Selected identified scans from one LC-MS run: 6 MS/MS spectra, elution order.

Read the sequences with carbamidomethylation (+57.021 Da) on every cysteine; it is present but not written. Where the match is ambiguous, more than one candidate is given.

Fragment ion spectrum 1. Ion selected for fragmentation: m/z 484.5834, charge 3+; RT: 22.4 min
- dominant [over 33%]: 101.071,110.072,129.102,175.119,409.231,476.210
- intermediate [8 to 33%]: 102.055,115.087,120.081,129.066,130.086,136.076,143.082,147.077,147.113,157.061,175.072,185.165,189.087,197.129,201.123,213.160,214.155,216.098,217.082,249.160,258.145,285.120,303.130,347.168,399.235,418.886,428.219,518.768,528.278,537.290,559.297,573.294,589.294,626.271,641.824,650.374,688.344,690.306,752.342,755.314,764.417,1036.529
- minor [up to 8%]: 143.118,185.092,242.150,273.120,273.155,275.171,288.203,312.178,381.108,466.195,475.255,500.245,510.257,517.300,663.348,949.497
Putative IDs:
1) SSQISGQNLQPHR (confidence 0.99)
Molecular formula: C59H98N22O21; Mass error: +0.5 ppm; Bonds covered: 10 of 12; Source protein: C-type lectin domain family 4 member E (Clec4e, Q9R0Q8); Species: Mus musculus
Fragment annotation: 101.071 (immonium Q) | 110.072 (immonium H) | 147.077 (a(2)+) | 157.061 (b(2)-H2O+) | 175.072 (b(2)+) | 175.119 (y(1)+) | 258.145 (int ISG) | 273.120 (int SGQ) | 285.120 (b(3)-H2O+) | 303.130 (b(3)+) | 312.178 (y(2)+) | 409.231 (y(3)+) | 475.255 (y(8)++) | 510.257 (y(9)-NH3++) | 518.768 (y(9)++) | 537.290 (y(4)+) | 650.374 (y(5)+) | 764.417 (y(6)+) | 949.497 (y(8)+) | 1036.529 (y(9)+)

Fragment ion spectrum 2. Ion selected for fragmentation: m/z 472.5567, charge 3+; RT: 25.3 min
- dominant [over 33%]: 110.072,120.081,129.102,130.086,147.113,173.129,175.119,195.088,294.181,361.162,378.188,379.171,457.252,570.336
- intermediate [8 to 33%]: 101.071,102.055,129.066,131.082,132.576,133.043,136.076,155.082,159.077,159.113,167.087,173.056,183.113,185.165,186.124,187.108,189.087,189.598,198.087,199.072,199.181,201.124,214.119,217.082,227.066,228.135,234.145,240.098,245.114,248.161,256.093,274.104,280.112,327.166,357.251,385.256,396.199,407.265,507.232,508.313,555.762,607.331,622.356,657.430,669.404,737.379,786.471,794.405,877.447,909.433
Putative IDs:
1) HGPSQDGDNTIFK (confidence 0.99)
Molecular formula: C60H90N18O22; Mass error: +0.4 ppm; Bonds covered: 10 of 12; Source protein: Interferon regulatory factor 5 (Irf5, P56477); Species: Mus musculus
Fragment annotation: 101.071 (immonium Q) | 110.072 (immonium H) | 120.081 (immonium F) | 129.102 (y(1)-H2O+) | 130.086 (y(1)-NH3+) | 147.113 (y(1)+) | 195.088 (b(2)+) | 245.114 (b(5)-H2O++) | 294.181 (y(2)+) | 361.162 (b(4)-H2O+) | 379.171 (b(4)+) | 407.265 (y(3)+) | 507.232 (b(5)+) | 508.313 (y(4)+) | 622.356 (y(5)+) | 737.379 (y(6)+) | 794.405 (y(7)+) | 909.433 (y(8)+)

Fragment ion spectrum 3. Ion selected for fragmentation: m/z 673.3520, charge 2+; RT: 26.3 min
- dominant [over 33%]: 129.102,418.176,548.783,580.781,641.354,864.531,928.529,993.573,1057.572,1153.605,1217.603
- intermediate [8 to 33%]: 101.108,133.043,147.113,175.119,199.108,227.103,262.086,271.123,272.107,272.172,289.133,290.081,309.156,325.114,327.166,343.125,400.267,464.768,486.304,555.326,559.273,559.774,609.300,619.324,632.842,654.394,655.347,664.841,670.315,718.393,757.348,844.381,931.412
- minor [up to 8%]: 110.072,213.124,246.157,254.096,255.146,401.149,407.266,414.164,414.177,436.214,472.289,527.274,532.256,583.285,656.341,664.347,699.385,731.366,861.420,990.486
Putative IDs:
1) KCEPIVM[+15.9949]TVPR (confidence 0.99)
Molecular formula: C57H100N16O17S2; Mass error: +0.1 ppm; Bonds covered: 8 of 10; Source protein: Coronin-1B (Coro1b, Q9WUM3); Species: Mus musculus
Fragment annotation: 101.108 (a(1)+) | 133.043 (immonium C(cam)) | 175.119 (y(1)+) | 255.146 (y(2)-NH3+) | 271.123 (b(2)-H2O+) | 272.107 (b(2)-NH3+) | 272.172 (y(2)+) | 289.133 (b(2)+) | 401.149 (b(3)-NH3+) | 418.176 (b(3)+) | 464.768 (y(8)++) | 472.289 (y(4)+) | 555.326 (y(5)-CH4SO+) | 609.300 (y(10)++) | 619.324 (y(5)+) | 641.354 (p-CH4SO++) | 654.394 (y(6)-CH4SO+) | 664.347 (p-H2O++) | 664.841 (p-NH3++) | 718.393 (y(6)+) | 864.531 (y(8)-CH4SO+) | 928.529 (y(8)+) | 993.573 (y(9)-CH4SO+) | 1057.572 (y(9)+) | 1153.605 (y(10)-CH4SO+) | 1217.603 (y(10)+)

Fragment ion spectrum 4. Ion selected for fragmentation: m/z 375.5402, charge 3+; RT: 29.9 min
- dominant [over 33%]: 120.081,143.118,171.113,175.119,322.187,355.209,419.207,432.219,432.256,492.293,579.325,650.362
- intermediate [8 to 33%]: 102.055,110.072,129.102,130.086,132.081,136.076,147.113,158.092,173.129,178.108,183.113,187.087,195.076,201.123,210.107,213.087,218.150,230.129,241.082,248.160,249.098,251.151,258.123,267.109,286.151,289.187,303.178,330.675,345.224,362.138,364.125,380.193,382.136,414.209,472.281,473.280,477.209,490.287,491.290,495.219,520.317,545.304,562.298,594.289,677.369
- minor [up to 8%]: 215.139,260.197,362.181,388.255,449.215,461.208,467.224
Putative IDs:
1) EHILSLEQR (confidence 0.95)
Molecular formula: C48H81N15O16; Mass error: +0.2 ppm; Bonds covered: 6 of 8; Source protein: TNF receptor-associated factor 1 (Traf1, P39428); Species: Mus musculus
Fragment annotation: 102.055 (a(1)+) | 110.072 (immonium H) | 158.092 (y(1)-NH3+) | 175.119 (y(1)+) | 249.098 (b(2)-H2O+) | 267.109 (b(2)+) | 286.151 (y(2)-NH3+) | 303.178 (y(2)+) | 362.181 (b(3)-H2O+) | 380.193 (b(3)+) | 414.209 (y(3)-H2O+) | 432.219 (y(3)+) | 545.304 (y(4)+) | 562.298 (b(5)-H2O+)
Probably co-isolated: EHDLVLPM[+15.9949]R, 3+, precursor 375.86. Ions: 382.136 (b(3)+) | 419.207 (y(3)+) | 495.219 (b(4)+) | 594.289 (b(5)+)

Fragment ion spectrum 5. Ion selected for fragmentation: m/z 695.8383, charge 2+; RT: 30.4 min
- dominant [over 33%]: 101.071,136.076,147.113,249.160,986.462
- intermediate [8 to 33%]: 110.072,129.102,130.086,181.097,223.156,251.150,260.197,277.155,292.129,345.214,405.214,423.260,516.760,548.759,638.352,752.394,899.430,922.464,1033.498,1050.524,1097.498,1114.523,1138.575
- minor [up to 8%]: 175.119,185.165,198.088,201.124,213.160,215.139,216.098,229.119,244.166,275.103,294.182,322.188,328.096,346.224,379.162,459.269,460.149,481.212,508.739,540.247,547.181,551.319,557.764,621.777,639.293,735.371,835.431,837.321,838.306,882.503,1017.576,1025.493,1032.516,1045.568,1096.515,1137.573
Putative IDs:
1) LYQSM[+15.9949]NSQYLK (confidence 0.99)
Molecular formula: C61H95N15O20S; Mass error: +1.6 ppm; Bonds covered: 9 of 10; Source protein: Lysosomal protective protein (Ctsa, P16675); Species: Mus musculus
Fragment annotation: 101.071 (immonium Q) | 129.102 (y(1)-H2O+) | 130.086 (y(1)-NH3+) | 136.076 (immonium Y) | 147.113 (y(1)+) | 198.088 (int QS-H2O) | 216.098 (int QS) | 249.160 (a(2)+) | 260.197 (y(2)+) | 277.155 (b(2)+) | 292.129 (int YQ) | 379.162 (int YQS) | 405.214 (b(3)+) | 423.260 (y(3)+) | 548.759 (y(9)-H2O++) | 551.319 (y(4)+) | 557.764 (y(9)++) | 638.352 (y(5)+) | 735.371 (y(6)-NH3+) | 752.394 (y(6)+) | 835.431 (y(7)-CH4SO+) | 899.430 (y(7)+) | 922.464 (y(8)-CH4SO+) | 986.462 (y(8)+) | 1050.524 (y(9)-CH4SO+) | 1096.515 (y(9)-H2O+) | 1097.498 (y(9)-NH3+) | 1114.523 (y(9)+)

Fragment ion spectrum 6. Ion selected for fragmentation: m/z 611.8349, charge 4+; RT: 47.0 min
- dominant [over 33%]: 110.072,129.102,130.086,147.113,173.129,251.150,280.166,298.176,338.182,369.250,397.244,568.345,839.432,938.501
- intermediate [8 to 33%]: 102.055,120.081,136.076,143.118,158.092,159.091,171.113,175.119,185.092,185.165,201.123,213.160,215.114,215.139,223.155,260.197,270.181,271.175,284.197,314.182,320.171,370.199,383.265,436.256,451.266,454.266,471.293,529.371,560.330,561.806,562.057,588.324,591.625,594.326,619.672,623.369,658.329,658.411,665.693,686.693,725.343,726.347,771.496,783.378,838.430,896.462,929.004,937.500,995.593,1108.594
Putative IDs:
1) SLHLHPETFHHLSHLEGLVLK (confidence 0.99)
Molecular formula: C113H174N32O29; Mass error: -0.8 ppm; Bonds covered: 12 of 20; Source protein: Toll-like receptor 9 (Tlr9, Q9EQU3); Species: Mus musculus
Fragment annotation: 102.055 (immonium E) | 110.072 (immonium H) | 120.081 (immonium F) | 129.102 (y(1)-H2O+) | 130.086 (y(1)-NH3+) | 147.113 (y(1)+) | 173.129 (a(2)+) | 201.123 (b(2)+) | 260.197 (y(2)+) | 270.181 (int GLV) | 320.171 (b(3)-H2O+) | 338.182 (b(3)+) | 383.265 (int GLVL) | 451.266 (b(4)+) | 529.371 (y(5)+) | 560.330 (a(5)+) | 561.806 (y(19)++++) | 562.057 (y(19)++++ iso1) | 588.324 (b(5)+) | 619.672 (y(16)+++) | 623.369 (y(11)++) | 658.329 (b(17)+++) | 658.411 (y(6)+) | 771.496 (y(7)+) | 929.004 (y(16)++) | 995.593 (y(9)+)

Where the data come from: Sample from Mus musculus. Recorded for this sample: strain: T. gondii ME49 expressing GFP and luciferase; material: bone marrow-derived dendritic cells; treatment: Toxoplasma gondii infection; time: 2 h post-infection. The proteins had been digested by trypsin. Fragment spectra were generated by HCD and measured on Q Exactive HF.